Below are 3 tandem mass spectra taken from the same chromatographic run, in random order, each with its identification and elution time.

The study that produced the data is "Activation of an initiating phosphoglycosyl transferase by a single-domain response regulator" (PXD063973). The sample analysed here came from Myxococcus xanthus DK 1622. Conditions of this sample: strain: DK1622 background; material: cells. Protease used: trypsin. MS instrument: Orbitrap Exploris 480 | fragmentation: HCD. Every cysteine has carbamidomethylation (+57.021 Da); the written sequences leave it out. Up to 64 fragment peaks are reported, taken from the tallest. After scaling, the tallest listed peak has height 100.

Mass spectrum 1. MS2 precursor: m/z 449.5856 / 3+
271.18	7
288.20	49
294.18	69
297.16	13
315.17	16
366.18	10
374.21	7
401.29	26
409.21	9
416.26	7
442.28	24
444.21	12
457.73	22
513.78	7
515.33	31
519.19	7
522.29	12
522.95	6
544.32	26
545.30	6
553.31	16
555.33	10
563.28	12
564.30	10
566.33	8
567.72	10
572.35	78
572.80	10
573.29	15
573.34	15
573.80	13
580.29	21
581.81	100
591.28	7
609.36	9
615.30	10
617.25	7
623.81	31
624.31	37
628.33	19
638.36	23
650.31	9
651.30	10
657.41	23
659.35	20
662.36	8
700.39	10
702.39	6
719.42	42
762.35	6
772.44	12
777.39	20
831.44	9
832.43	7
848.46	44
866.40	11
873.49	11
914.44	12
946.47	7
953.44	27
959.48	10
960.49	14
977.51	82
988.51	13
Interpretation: ALGKEEFGNIIR
Confidence: firm
Marked peaks: 581.81 = y10++ | 977.51 = y8 | 572.35 = y5 | 288.20 = y2 | 848.46 = y7 | 719.42 = y6 | 515.33 = y4 | 401.29 = y3 | 638.36 = y11++ | 628.33 = b6 | 315.17 = int GKE | 553.31 = y9++ | 960.49 = y8-NH3 | 297.16 = int GKE-H2O | 444.21 = int GKEE | 555.33 = y5-NH3 | 831.44 = y7-NH3 | 946.47 = b9 | 271.18 = y2-NH3 | 832.43 = b8 | 702.39 = y6-NH3
Probably co-isolated: VSGNDTLHLDFK/3 at m/z 449.23, with 294.18 = y2 | 522.29 = y4 | 659.35 = y5 | 772.44 = y6 | 873.49 = y7 | 988.51 = y8
tR = 22.2 min

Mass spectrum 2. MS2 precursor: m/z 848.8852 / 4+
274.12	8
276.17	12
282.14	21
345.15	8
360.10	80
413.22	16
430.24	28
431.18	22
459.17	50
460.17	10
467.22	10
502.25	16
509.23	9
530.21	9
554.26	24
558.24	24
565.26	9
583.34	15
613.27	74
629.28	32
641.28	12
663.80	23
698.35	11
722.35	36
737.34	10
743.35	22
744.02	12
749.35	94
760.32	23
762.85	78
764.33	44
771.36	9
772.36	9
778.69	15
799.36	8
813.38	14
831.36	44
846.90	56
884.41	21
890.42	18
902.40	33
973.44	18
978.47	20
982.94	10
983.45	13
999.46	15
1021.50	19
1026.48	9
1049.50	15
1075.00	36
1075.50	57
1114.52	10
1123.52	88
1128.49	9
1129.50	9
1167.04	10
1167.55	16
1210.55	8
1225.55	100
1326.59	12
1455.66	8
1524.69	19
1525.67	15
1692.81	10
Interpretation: DEDVVAMAAASSPPSGGASPAPTTPEDADDAVHTR
Confidence: firm
Marked peaks: 1225.55 = y11 | 749.35 = y23+++ | 1123.52 = y23++ | 360.10 = b3 | 762.85 = y14++ | 613.27 = y11++ | 1075.50 = y22++ isotope | 846.90 = y16++ | 459.17 = b4 | 831.36 = b8 | 1075.00 = y22++ | 902.40 = b9 | 629.28 = b6 | 558.24 = b5 | 663.80 = y12++ | 760.32 = b7 | 431.18 = a4 | 282.14 = int SPP | 884.41 = y8 | 1524.69 = y14 | 973.44 = b10 | 890.42 = y17++ | 413.22 = y3 | 583.34 = y5 | 999.46 = y9 | 813.38 = y7 | 983.45 = y20++ isotope | 1326.59 = y12 | 276.17 = y2 | 698.35 = y6 | 1114.52 = y23-H2O++ | 1692.81 = y16 | 467.22 = int PPSGGA | 982.94 = y20++ | 1167.04 = y24++ | 1026.48 = y21++ | 1129.50 = b12-H2O | 1128.49 = y10 | 1210.55 = y25++ | 274.12 = int AMA
tR = 23.4 min

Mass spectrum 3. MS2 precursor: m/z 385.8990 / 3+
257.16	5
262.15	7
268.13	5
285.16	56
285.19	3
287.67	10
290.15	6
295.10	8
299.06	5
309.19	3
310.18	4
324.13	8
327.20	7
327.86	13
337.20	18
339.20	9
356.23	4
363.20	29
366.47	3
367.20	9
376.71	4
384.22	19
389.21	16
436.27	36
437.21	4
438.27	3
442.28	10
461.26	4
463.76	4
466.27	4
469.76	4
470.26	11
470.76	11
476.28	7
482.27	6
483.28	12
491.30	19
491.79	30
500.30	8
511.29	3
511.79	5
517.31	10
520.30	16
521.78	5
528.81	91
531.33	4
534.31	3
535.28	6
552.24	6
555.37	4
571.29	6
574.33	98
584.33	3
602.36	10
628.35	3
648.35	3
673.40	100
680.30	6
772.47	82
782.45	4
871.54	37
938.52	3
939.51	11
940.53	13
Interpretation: VGQVVVGKVDR
Confidence: firm
Marked peaks: 673.40 = y6 | 574.33 = y5 | 528.81 = y10++ | 772.47 = y7 | 285.16 = b3 | 871.54 = y8 | 436.27 = y8++ | 491.79 = y9-NH3++ | 384.22 = b4 | 337.20 = y6++ | 520.30 = y10-NH3++ | 389.21 = y3 | 287.67 = y5++ | 517.31 = y4 | 500.30 = y9++ | 290.15 = y2 | 268.13 = b3-NH3 | 257.16 = a3 | 466.27 = b5-NH3 | 356.23 = a4 | 285.19 = int VGK
Probably co-isolated: GHEIDQLTSR/3 at m/z 385.86, with 262.15 = y2 | 324.13 = b3 | 363.20 = y3 | 437.21 = b4 | 476.28 = y4 | 552.24 = b5 | 680.30 = b6
tR = 13.2 min